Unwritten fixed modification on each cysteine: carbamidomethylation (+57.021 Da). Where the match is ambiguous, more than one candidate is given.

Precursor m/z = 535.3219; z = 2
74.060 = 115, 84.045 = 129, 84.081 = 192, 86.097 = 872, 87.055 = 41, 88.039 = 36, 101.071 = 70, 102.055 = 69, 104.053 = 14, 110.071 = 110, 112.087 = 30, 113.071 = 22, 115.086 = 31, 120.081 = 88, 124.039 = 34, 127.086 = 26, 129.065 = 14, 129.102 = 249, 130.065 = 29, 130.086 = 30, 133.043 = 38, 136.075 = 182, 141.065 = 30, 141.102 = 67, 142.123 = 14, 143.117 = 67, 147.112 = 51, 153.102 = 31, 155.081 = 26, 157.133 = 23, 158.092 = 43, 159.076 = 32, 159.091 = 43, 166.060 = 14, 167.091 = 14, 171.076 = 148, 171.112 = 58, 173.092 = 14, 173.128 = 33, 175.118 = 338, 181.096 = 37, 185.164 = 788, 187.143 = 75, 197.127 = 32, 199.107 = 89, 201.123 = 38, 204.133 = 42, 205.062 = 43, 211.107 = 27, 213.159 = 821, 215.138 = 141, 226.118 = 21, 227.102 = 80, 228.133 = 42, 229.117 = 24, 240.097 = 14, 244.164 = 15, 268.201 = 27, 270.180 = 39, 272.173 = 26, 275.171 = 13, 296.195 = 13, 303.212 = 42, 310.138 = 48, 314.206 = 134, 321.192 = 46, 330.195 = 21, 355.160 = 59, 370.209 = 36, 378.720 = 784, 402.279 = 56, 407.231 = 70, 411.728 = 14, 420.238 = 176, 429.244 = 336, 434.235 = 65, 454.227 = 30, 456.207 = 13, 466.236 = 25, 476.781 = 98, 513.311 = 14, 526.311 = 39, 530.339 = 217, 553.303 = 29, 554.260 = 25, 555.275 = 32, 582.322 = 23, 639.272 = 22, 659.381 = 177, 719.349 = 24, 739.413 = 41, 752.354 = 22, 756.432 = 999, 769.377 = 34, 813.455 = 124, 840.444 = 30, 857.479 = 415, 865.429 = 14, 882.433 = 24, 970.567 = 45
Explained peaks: 175.118 -> y1 | 303.212 -> y2 | 402.279 -> y3 | 530.339 -> y4 | 659.381 -> y5 | 330.195 -> y5^2+ | 756.432 -> y6 | 378.720 -> y6^2+ | 857.479 -> y7 | 429.244 -> y7^2+ | 970.567 -> y8 | 213.159 -> b2 | 314.206 -> b3 | 158.092 -> y1-NH3 | 513.311 -> y4-NH3 | 321.192 -> y5-H2O^2+ | 739.413 -> y6-NH3 | 370.209 -> y6-NH3^2+ | 420.238 -> y7-H2O^2+ | 476.781 -> y8-H2O^2+ | 296.195 -> b3-H2O | 185.164 -> a2 | 526.311 -> prec-H2O^2+ | 171.112 -> TP-CO internal | 181.096 -> TP-H2O internal | 187.143 -> LT-CO internal | 197.127 -> LT-H2O internal | 199.107 -> TP internal | 215.138 -> LT internal | 227.102 -> PE internal | 228.133 -> QV internal | 355.160 -> PEQ internal | 454.227 -> PEQV internal | 456.207 -> TPEQ internal | 582.322 -> PEQVK internal | 74.060 -> immonium T | 84.045 -> immonium E-H2O | 84.081 -> immonium K-NH3 | 86.097 -> immonium L/I | 101.071 -> immonium Q | 102.055 -> immonium E | 112.087 -> immonium R-NH3
Candidates, best first:
1. VLTPEQVKR - confident
Molecular formula: C47H84N14O14; Mass error: +0.1 ppm; Share of listed intensity explained: 76%; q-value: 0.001; From protein: Photosystem II extrinsic protein V (psbV, A0T0C6); Precursor neutral mass: 1068.629 Da; Termini: one end was not made by the enzyme; Residues whose order the peaks leave open: none

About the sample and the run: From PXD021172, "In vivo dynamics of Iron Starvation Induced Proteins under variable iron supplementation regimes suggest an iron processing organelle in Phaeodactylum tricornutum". Sampled organism(s): Phaeodactylum tricornutum. Sample conditions: material: cells. Enzyme used for proteolysis: trypsin. MS instrument: Q Exactive Plus.